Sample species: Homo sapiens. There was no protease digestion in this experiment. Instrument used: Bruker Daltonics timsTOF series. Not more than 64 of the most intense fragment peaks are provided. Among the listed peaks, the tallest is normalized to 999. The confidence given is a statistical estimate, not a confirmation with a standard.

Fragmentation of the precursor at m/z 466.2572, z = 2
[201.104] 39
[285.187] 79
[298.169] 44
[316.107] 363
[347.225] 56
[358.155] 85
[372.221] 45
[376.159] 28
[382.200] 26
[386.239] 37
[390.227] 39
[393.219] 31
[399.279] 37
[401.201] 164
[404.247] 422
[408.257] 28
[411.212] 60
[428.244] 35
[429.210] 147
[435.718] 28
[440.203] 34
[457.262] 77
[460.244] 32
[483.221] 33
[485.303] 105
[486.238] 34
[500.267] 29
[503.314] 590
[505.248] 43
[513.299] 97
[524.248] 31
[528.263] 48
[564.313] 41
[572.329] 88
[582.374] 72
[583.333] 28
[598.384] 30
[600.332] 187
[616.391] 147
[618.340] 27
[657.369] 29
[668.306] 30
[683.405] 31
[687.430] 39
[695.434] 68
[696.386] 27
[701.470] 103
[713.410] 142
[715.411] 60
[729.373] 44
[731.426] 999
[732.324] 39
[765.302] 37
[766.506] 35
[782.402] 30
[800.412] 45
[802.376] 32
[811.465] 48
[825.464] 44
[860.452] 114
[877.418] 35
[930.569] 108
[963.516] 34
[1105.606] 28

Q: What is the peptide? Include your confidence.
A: AEDLVGKSL, very high, 99%

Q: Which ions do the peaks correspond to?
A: [(347.225, "y3"), (404.247, "y4"), (503.314, "y5"), (616.391, "y6"), (731.426, "y7"), (860.452, "y8"), (316.107, "b3"), (528.263, "b5"), (800.412, "b8"), (386.239, "y4-H2O"), (485.303, "y5-H2O"), (598.384, "y6-H2O"), (713.410, "y7-H2O"), (782.402, "b8-H2O"), (500.267, "a5"), (457.262, "precursor-H2O++"), (285.187, "internal-VGK"), (358.155, "internal-EDL"), (372.221, "internal-VGKS")]